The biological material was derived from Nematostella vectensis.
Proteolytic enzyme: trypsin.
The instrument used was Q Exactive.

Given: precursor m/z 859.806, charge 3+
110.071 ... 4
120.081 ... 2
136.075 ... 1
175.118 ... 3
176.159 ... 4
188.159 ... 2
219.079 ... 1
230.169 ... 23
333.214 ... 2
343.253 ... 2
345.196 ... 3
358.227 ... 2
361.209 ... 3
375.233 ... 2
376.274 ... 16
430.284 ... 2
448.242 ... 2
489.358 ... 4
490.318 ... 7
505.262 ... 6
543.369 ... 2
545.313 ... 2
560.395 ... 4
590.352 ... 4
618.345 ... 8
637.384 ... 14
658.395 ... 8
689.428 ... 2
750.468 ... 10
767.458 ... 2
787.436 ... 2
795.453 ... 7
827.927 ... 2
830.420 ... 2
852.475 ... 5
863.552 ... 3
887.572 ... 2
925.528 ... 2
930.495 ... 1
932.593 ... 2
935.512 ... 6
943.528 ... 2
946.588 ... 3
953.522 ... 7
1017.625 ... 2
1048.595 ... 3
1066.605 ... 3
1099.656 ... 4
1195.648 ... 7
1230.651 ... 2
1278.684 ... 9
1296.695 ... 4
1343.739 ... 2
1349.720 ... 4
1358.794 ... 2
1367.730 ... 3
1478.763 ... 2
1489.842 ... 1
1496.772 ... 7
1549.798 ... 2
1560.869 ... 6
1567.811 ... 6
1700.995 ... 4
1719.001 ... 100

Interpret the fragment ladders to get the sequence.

The 3+ precursor at m/z 859.806 corresponds to a neutral mass of 2576.396 Da.

The y series is read from the C-terminus and starts from water plus a proton (19.018):
y1 376.274: +357.256 = K(+229.16)
y2 490.318: +114.044 = N
y3 637.384: +147.066 = F
y4 750.468: +113.084 = L/I
y5 863.552: +113.084 = L/I
Subtract the last y ion from the whole peptide (MH+): 1713.85 = a gap, not read here

b ions in order from the N-terminus, measured from a proton (1.007):
b1 343.253: +342.246 = L/I with the terminal +229.16
b2 430.284: +87.031 = S
b3 543.369: +113.085 = L/I
b4 658.395: +115.026 = a gap consistent with D
b5 795.453: +137.058 = H
b6 852.475: +57.022 = G
b7 953.522: +101.047 = T
b8 1066.605: +113.083 = L/I
b9 1195.648: +129.043 = E
b10 1296.695: +101.047 = T
b11 1367.730: +71.035 = A
b12 1496.772: +129.042 = E
b13 1567.811: +71.039 = A

b 1567.811 plus y 863.552 differs from the neutral mass plus two protons by 147.05 = M(+15.99)

Partial sequence: (tmt)-LSL[115.026]HGTLETAEAM(ox)LLFNK(tmt). Any L could be I.

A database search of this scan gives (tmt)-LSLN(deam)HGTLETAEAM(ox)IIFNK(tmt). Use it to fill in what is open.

115.026 Da is N(deam), whose residues add up to 115.027.
Whole peptide: calculated 2576.393 Da, measured 2576.396.

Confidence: confident, 99%
Explained peaks: 110.071 = imm(H); 120.081 = imm(F); 230.169 = whole tag; 343.253 = b1; 376.274 = y1; 430.284 = b2; 490.318 = y2; 543.369 = b3; 637.384 = y3; 658.395 = b4; 750.468 = y4; 767.458 = a5; 795.453 = b5; 852.475 = b6; 863.552 = y5; 925.528 = a7; 935.512 = b7-H2O; 946.588 = y6-CH4SO; 953.522 = b7; 1017.625 = y7-CH4SO; 1048.595 = b8-H2O; 1066.605 = b8; 1195.648 = b9; 1278.684 = b10-H2O; 1296.695 = b10; 1349.720 = b11-H2O; 1367.730 = b11; 1478.763 = b12-H2O; 1496.772 = b12; 1549.798 = b13-H2O; 1560.869 = y12-CH4SO; 1567.811 = b13